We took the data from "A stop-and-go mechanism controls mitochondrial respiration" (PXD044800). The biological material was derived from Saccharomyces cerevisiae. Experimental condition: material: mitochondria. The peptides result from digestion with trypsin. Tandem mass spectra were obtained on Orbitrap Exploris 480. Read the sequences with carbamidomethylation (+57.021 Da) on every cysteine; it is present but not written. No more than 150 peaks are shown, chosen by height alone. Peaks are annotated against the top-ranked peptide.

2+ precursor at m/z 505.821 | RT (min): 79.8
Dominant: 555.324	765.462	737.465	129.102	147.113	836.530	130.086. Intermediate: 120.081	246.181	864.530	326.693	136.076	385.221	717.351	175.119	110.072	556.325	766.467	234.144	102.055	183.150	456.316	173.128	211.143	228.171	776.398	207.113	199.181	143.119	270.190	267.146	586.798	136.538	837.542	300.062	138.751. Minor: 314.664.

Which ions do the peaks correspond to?
* 147.113 = y1
* 246.181 = y2
* 456.316 = y4
* 270.190 = b2
* 385.221 = b3
* 555.324 = b5
* 326.693 = b6++
* 765.462 = b7
* 864.530 = b8
* 129.102 = y1-H2O
* 130.086 = y1-NH3
* 228.171 = y2-H2O
* 737.465 = a7
* 836.530 = a8
* 183.150 = internal LP-CO
* 211.143 = internal LP
* 556.325 = b5 iso1
* 766.467 = b7 iso1

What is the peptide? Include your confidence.
RLN[+0.9840]GLPIVK [near certain, 98%]

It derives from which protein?
Uncharacterized mitochondrial membrane protein FMP10 (FMP10, P40098), residues 80 to 88.